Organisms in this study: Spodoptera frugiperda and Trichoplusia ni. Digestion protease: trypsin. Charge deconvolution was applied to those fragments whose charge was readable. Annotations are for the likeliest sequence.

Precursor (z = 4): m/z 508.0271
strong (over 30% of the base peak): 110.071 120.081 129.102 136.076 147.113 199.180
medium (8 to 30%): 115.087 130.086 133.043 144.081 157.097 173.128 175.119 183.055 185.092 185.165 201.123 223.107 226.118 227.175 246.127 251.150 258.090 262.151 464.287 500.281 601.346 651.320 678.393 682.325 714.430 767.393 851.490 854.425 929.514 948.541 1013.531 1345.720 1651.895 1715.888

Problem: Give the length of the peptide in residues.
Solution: 17 residues long.

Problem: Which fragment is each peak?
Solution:
110.071: immonium H
120.081: immonium F
129.102: y1-18
130.086: y1-17
133.043: immonium C(cam)
147.113: y1
157.097: int(SP-28)
185.092: int(SP)
199.180: a2
201.123: y5(3+)
227.175: b2
251.150: int(LH)
258.090: int(PC(cam))
464.287: y4
601.346: y5
714.430: y6
851.490: y7
948.541: y8
1345.720: y11
1651.895: y14-64
1715.888: y14

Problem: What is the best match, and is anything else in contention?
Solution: LLSPC(cam)LHM(ox)LPHLHFGLK
Assignment confidence: firm